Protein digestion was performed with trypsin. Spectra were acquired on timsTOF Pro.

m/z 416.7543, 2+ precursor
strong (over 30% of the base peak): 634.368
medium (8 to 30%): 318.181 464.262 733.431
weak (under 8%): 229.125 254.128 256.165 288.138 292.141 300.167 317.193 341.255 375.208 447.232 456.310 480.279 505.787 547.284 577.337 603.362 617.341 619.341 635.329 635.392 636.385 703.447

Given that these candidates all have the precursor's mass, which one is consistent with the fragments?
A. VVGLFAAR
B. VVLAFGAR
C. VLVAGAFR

VVGLFAAR, candidate A. Ion matches (b and y): 6 for A, 2 for B and 1 for C.

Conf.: 99%
Fragment assignments: b3 = 256.17, y3-NH3 = 300.17, y3 = 317.19, internal GLF = 318.18, y4-NH3 = 447.23, y4 = 464.26, y5 = 577.34, y6-NH3 = 617.34, y6 = 634.37, y7 = 733.43